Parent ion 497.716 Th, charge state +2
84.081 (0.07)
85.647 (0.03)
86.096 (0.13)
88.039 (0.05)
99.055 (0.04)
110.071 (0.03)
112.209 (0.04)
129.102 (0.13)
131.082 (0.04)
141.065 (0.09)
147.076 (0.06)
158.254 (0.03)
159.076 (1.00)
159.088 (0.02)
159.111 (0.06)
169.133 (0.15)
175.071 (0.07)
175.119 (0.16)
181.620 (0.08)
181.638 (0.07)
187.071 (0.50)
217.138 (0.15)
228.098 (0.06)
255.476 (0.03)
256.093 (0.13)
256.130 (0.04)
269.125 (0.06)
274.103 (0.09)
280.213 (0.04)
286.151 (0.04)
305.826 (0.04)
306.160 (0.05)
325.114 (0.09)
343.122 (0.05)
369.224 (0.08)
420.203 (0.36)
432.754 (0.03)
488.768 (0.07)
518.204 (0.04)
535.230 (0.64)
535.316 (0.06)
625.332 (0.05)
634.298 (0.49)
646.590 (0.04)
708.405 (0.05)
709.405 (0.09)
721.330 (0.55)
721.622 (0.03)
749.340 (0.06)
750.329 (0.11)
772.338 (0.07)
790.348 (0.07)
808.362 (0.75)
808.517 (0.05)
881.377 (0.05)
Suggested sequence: DASSVDNMR, 0.99
Modified residues: none | Monoisotopic mass: 993.4186 Da | Matched intensity: 68% | Observed mass: 993.417 Da | Order not shown by the fragments: D1-A2
Fragment matches: 88.039: a1; 147.076: int SS-CO; 159.076: a2; 175.071: int SS; 175.119: y1; 187.071: b2; 256.093: b3-H2O; 274.103: b3; 306.160: y2; 343.122: b4-H2O; 420.203: y3; 518.204: y4-NH3; 535.230: y4; 634.298: y5; 721.330: y6; 790.348: y7-H2O; 808.362: y7

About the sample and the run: Organism of origin: Arabidopsis thaliana. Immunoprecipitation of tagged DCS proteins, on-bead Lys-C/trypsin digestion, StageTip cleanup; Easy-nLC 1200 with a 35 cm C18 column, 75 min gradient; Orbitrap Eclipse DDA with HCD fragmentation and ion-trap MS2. Sample details: genotype: DCS2 overexpression (YFP tag); treatment: immunoprecipitation bait DCS2 (YFP tag). Digested with trypsin. Acquired with HCD fragmentation.